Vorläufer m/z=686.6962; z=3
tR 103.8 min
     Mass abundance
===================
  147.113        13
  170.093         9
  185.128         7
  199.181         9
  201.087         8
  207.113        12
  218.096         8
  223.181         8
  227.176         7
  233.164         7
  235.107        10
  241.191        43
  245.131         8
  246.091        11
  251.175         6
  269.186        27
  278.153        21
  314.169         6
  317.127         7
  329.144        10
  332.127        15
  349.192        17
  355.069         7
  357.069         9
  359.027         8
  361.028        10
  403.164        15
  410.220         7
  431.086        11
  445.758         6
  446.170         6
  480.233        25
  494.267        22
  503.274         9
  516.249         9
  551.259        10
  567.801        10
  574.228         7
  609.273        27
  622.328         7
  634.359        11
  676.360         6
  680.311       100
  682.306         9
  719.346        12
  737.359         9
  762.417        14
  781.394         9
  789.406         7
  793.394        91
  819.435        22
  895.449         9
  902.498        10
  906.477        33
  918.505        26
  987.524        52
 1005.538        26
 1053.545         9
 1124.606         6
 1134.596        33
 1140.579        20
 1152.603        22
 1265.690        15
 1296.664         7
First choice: (+42.01)-LLVEHQGVSFLLAEMAMK, probability 75%; else something unlisted, probability 25%
Measured neutral mass: 2057.067 Da
Matched peaks: {"147.11": "y1 +K", "278.15": "y2 +M", "349.19": "y3 +A", "480.23": "y4 +M", "609.27": "y5 +E", "680.31": "y6 +A", "793.39": "y7 +L", "906.48": "y8 +L", "1053.55": "y9 +F", "1140.58": "y10 +S", "1296.66": "y12 +GV", "781.39": "y14²⁺ +HQ", "895.45": "y16²⁺ +VE", "269.19": "b2 +(+42.01)-LL", "634.36": "b5 +VEH", "762.42": "b6 +Q", "819.44": "b7 +G", "410.22": "b7²⁺", "918.51": "b8 +V", "1005.54": "b9 +S", "503.27": "b9²⁺", "1152.60": "b10 +F", "1265.69": "b11 +L", "251.18": "b2-H2O", "987.52": "b9-H2O", "494.27": "b9-H2O²⁺", "1134.60": "b10-H2O", "567.80": "b10-H2O²⁺", "241.19": "a2", "1124.61": "a10", "185.13": "internal-LA", "199.18": "internal-LL-CO", "201.09": "internal-AE", "207.11": "internal-SF-CO", "227.18": "internal-LL", "235.11": "internal-SF", "314.17": "internal-LAE", "332.13": "internal-AEM", "403.16": "internal-AEMA"}

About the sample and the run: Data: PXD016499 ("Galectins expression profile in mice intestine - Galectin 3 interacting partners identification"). Origin (species): Mus musculus. Experimental condition: strain: C57BL/6; material: jejunum enterocytes. Enzyme: trypsin. Ions fragmented via HCD.